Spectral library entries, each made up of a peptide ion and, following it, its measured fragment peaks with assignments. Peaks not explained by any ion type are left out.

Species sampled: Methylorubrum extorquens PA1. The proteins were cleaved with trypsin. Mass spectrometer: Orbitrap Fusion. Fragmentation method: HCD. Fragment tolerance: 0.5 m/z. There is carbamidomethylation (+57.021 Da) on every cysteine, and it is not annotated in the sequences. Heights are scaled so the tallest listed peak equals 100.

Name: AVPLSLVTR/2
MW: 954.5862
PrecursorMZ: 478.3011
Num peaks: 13
143.17 46 a2
158.15 8 y1-NH3
171.21 15 b2
174.95 18 y1
275.97 12 y2
375.22 15 y3
393.18 61 y7++
488.33 13 y4
575.38 100 y5
576.36 21 y5 13C
688.52 27 y6
689.63 11 y6 13C
785.63 23 y7
Probability: 99%

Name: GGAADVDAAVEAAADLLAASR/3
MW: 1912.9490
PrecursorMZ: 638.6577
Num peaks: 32
175.14 10 y1
186.14 17 b3
257.05 13 b4
262.12 19 y2
329.10 8 b8++
333.17 41 y3
354.13 11 b5-H2O
372.13 11 b5
404.22 100 y4
405.21 10 y4 13C
414.30 8 b10++
471.17 18 b6
472.20 8 b6 13C
478.82 16 b11++
514.32 24 b12++
517.34 87 y5
518.35 11 y5 13C
549.92 16 b13++
630.47 37 y6
631.45 8 y6 13C
657.30 10 b8
728.41 25 b9
745.51 64 y7
746.50 12 y7 13C
816.53 57 y8
817.53 13 y8 13C
887.56 26 y9
956.49 25 b11
958.58 17 y10
1027.51 15 b12
1087.61 14 y11
1284.58 11 b15
Probability: 99%

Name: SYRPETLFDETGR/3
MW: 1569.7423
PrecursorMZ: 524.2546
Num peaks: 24
120.12 63 imm(F)
136.17 17 imm(Y)
175.17 18 y1
223.07 12 a2
333.15 23 y3
362.66 22 y6++
407.23 12 b3
444.24 16 y4-H2O
462.25 55 y4
463.29 18 y4 13C
518.29 24 parent-H2O+++
577.28 100 y5
578.39 11 y5 13C
633.32 21 b5
660.94 10 y11++
706.37 10 y6-H2O or a6
716.38 37 b6-H2O
717.21 16 b6-H2O 13C
724.40 87 y6
725.47 12 y6 13C
734.47 58 b6
735.43 16 b6 13C
847.51 51 b7
848.51 16 b7 13C
Probability: 99%

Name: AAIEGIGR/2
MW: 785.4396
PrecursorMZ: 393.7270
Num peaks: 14
115.18 27 a2
143.04 26 b2
157.12 22 y1-H2O
175.16 27 y1
228.21 7 a3
232.21 12 y2
256.13 7 b3
345.17 22 y3
402.25 96 y4
403.24 19 y4 13C
513.27 18 y5-H2O
531.28 100 y5
532.22 27 y5 13C
644.44 30 y6
Probability: 99%

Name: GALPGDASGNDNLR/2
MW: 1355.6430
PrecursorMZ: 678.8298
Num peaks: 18
175.20 4 y1
242.12 5 b3
402.21 3 y3
549.48 12 y11-H2O++
558.38 100 y11++
614.76 12 y12++
669.37 6 b8
688.42 11 y6
775.40 13 y7
776.45 5 y7 13C
846.61 8 y8
847.61 3 y8 13C
927.54 3 a11
961.47 6 y9
1018.46 11 y10
1019.50 4 y10 13C
1115.60 12 y11
1116.78 4 y11 13C
Probability: 99%